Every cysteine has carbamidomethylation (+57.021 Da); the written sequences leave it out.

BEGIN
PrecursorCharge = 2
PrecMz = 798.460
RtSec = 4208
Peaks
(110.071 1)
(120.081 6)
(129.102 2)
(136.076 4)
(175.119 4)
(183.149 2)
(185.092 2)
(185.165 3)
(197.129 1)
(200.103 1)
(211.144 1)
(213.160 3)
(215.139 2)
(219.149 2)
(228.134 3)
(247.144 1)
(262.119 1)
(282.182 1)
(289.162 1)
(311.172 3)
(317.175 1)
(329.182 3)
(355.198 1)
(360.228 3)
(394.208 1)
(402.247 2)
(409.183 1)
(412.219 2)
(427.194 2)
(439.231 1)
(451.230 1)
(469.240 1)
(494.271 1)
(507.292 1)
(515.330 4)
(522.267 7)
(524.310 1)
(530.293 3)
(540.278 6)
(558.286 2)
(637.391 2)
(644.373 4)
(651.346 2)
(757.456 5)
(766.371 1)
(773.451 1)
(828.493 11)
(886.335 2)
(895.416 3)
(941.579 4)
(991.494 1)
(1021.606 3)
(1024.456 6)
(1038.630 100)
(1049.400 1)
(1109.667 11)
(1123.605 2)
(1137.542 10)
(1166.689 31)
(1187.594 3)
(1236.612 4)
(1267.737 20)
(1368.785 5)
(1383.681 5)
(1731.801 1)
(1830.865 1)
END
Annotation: {"175.119": "y1", "289.162": "y2", "402.247": "y3", "515.330": "y4", "644.373": "y5", "757.456": "y6", "828.493": "y7", "941.579": "y8", "1038.630": "y9", "1109.667": "y10", "1166.689": "y11", "1267.737": "y12", "1368.785": "y13", "228.134": "b3", "329.182": "b4", "558.286": "b7", "1021.606": "y9-NH3", "311.172": "b4-H2O", "412.219": "b5-H2O", "469.240": "b6-H2O", "540.278": "b7-H2O", "530.293": "a7", "183.149": "internal-PI-CO", "197.129": "internal-LT-H2O", "211.144": "internal-PI", "215.139": "internal-LT", "282.182": "internal-API", "524.310": "internal-PIALE", "637.391": "internal-PIALEI"}
Potential peptides:
- GGLTTGAPIALEIINR, high
Molecular formula: C70H122N20O22 | Calculated mass: 1594.9043 Da | Matched intensity: 72% | Cleavages seen: 13 of 15 | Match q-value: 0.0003 | Neutral mass: 1594.905 Da | Order not fixed by the main ion series: G1-L3

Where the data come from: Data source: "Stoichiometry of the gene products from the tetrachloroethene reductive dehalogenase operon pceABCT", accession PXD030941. For digestion, trypsin was used. The instrument in this experiment was Orbitrap Exploris 480.